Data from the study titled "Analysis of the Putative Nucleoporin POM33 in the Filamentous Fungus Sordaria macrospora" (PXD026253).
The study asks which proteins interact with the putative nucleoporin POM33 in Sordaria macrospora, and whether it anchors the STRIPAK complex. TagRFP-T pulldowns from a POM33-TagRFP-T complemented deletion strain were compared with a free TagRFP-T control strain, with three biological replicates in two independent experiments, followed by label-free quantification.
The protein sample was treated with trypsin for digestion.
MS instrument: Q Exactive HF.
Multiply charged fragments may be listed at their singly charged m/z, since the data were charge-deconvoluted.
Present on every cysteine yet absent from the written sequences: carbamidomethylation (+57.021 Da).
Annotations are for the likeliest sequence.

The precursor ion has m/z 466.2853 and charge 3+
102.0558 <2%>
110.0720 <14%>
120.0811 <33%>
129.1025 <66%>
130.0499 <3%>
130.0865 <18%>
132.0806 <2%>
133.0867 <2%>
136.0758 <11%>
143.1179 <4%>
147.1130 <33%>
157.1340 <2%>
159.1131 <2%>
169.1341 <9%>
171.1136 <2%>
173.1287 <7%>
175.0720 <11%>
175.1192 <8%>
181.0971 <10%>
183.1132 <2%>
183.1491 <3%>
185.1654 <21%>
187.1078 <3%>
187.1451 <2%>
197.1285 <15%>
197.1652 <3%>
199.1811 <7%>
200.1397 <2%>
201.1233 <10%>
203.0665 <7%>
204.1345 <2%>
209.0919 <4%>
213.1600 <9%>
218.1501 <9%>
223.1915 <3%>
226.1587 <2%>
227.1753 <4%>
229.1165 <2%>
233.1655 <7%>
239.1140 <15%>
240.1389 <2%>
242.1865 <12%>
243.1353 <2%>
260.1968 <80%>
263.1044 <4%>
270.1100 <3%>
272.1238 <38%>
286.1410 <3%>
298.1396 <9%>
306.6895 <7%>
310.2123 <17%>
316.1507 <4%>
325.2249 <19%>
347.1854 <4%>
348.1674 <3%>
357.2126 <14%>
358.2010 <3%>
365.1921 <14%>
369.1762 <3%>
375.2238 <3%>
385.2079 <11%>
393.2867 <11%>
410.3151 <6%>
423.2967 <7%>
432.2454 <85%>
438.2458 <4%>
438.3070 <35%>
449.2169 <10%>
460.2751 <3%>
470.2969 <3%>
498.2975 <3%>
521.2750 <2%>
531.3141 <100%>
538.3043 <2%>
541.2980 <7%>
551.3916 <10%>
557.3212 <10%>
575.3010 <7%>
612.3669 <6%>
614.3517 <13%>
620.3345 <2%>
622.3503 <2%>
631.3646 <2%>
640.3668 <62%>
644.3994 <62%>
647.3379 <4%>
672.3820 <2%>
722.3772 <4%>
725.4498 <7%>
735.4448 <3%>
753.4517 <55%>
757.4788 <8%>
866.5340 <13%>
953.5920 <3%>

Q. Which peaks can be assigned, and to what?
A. y1 147.11, y2 260.20, y3 375.22, y4 432.25, y5 531.31, y6 644.40, y7 757.48, b2 203.07, b3 316.15, b5 541.30, b6 640.37, b7 753.45, b8 866.53, y1-H2O 129.10, y1-NH3 130.09, y2-H2O 242.19, y3-H2O 357.21, y3-NH3 358.20, b3-H2O 298.14, b6-H2O 622.35, b7-H2O 735.44, a2 175.07, internal PV-CO 169.13, internal SI-CO 173.13, internal SI-H2O 183.11, internal VL-CO 185.17, internal PV 197.13, internal LL-CO 199.18, internal SI 201.12, internal VL 213.16, internal LL 227.18, internal DL 229.12, internal VGD 272.12, internal GDL 286.14, internal PVL 310.21, internal KPV 325.22, internal LVGD 385.21, internal PVLL 423.30, internal IKPV 438.31

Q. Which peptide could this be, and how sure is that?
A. DSIKPVLLVGDLK, 99%